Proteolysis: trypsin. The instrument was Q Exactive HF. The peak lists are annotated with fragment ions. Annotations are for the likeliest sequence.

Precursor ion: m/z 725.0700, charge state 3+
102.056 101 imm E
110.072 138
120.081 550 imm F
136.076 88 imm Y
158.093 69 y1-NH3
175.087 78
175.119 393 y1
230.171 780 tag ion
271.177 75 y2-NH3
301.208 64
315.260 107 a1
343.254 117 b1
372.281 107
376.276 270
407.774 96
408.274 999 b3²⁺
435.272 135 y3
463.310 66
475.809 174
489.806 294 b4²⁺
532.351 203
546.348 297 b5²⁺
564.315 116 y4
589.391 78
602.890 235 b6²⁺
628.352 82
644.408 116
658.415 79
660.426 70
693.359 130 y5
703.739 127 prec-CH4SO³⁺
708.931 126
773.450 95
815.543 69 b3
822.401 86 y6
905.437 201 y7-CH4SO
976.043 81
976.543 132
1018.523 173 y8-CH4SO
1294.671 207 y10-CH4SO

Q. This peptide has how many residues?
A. Peptide length = 13 residues.

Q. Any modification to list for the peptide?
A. The answer is yes: a TMT 6/10/11-plex tag on the N-terminus, a TMT 6/10/11-plex tag on K2 and oxidation on M7.

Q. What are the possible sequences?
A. [TMT6plex]-IK[TMT6plex]DYLLM[Oxidation]EEEFIR (probable)

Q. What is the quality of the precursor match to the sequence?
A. We calculate m/z 725.0708, so the error is -1.1 ppm.

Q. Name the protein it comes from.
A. 26S proteasome regulatory subunit 4 (Psmc1, P62192), residues 68 to 80.

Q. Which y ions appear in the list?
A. y1, y3, y4, y5 and y6.

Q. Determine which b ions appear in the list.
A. b1, b3, b4, b5 and b6.